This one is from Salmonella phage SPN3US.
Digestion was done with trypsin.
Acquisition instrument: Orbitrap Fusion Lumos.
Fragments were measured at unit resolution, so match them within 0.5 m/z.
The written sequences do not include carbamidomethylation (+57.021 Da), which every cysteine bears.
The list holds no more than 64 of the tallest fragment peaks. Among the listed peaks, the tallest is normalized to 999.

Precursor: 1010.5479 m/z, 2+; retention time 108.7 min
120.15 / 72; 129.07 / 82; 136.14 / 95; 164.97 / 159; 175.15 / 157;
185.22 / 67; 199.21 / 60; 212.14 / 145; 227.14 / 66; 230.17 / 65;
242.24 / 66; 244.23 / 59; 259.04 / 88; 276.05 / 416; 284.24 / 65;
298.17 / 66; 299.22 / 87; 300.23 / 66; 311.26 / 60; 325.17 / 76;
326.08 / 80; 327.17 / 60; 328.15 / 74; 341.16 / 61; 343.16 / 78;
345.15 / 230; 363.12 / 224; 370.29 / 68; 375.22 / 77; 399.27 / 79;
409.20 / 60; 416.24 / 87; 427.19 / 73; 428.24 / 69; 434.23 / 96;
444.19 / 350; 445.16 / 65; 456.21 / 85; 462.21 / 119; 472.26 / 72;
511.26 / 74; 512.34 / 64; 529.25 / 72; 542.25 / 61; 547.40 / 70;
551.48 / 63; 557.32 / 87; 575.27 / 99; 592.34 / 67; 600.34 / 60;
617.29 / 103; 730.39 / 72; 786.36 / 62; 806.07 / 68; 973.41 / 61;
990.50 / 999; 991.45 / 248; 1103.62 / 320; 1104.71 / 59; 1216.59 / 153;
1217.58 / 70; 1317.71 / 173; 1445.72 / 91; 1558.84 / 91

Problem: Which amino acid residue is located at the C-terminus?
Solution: Arginine, symbol R.

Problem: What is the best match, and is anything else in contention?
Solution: M(ox)QSVLQTLLPYLNQSLR - almost certain

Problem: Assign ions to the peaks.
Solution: 120.15 (a1), 136.14 (imm. Y), 175.15 (y1), 259.04 (b2-NH3), 276.05 (b2), 345.15 (b3-H2O), 363.12 (b3), 375.22 (y3), 434.23 (a4), 444.19 (b4-H2O), 462.21 (b4), 547.40 (a5), 557.32 (b5-H2O), 575.27 (b5), 617.29 (y5), 730.39 (y6), 786.36 (b7-H2O), 973.41 (y8-NH3), 990.50 (y8), 991.45 (y8 isotope), 1103.62 (y9), 1104.71 (y9 isotope), 1216.59 (y10), 1217.58 (y10 isotope), 1317.71 (y11), 1445.72 (y12), 1558.84 (y13)